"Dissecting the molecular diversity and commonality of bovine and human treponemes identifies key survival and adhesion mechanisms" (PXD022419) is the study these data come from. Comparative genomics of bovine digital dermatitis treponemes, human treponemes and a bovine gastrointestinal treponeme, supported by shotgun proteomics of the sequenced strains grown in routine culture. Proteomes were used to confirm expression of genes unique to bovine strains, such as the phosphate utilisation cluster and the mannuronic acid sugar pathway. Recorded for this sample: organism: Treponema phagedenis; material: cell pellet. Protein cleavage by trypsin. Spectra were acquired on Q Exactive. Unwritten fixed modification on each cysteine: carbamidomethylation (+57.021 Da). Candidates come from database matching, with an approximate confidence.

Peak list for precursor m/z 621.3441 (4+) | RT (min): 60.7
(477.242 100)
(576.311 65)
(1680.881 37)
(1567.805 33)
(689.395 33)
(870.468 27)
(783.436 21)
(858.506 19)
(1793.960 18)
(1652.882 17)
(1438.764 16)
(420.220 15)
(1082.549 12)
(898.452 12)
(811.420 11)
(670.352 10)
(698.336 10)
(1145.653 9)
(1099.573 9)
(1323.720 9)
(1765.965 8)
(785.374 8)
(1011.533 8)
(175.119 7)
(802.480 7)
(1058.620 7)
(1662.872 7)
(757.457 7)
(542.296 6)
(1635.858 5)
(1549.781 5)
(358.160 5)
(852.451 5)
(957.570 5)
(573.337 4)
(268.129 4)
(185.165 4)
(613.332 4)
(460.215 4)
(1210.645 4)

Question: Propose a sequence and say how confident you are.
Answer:
- KALNDAGISPDKIDEILLVGGSTR - 99%

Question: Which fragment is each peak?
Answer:
175.12  y(1)
358.16  internal-IDE
420.22  y(4)
460.22  y(5)-NH3
477.24  y(5)
542.30  b(5)
576.31  y(6)
613.33  b(6)
670.35  b(7)
689.40  y(7)
698.34  internal-PDKIDE
783.44  b(8)
802.48  y(8)
852.45  b(9)-H2O
870.47  b(9)
1082.55  b(11)
1210.65  b(12)
1323.72  b(13)
1438.76  b(14)
1549.78  b(15)-H2O
1567.81  b(15)
1652.88  a(16)
1662.87  b(16)-H2O
1680.88  b(16)
1765.97  a(17)
1793.96  b(17)